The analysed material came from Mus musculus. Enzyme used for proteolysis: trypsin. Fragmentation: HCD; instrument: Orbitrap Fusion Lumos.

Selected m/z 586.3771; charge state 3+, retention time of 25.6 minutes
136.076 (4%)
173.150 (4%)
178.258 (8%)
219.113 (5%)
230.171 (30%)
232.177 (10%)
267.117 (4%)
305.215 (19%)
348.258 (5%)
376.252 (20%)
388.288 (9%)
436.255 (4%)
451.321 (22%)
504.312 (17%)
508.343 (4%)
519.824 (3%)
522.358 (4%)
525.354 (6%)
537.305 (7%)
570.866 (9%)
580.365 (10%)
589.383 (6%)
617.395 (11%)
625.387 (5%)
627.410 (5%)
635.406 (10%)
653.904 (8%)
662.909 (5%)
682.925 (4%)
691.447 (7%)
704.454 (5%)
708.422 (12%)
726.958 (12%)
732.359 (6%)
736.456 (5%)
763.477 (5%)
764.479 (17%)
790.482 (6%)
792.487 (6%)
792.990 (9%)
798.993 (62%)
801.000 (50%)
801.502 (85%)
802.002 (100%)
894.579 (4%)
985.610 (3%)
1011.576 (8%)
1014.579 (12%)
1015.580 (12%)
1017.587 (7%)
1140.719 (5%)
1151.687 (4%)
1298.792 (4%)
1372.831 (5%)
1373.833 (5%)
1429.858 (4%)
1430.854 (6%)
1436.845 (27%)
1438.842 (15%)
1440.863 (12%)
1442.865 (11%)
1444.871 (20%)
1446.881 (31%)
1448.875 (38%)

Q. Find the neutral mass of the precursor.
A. 1756.109 Da = 3 × (m/z − 1.00728).

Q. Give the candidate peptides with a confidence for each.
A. {"(tmtpro)-AQIK(tmtpro)QEK(tmtpro)": "99%"}

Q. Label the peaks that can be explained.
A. y1 = 451.321, y2 = 580.365, y3 = 708.422, y4 = 1140.719, y4++ = 570.866, y5++ = 627.410, b1 = 376.252, b2 = 504.312, b3 = 617.395, b4++ = 525.354, b5++ = 589.383, b6++ = 653.904, y6-NH3++ = 682.925, a1 = 348.258, tag ion = 305.215

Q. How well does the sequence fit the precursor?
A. A theoretical m/z of 586.3749 puts the error at +3.8 ppm.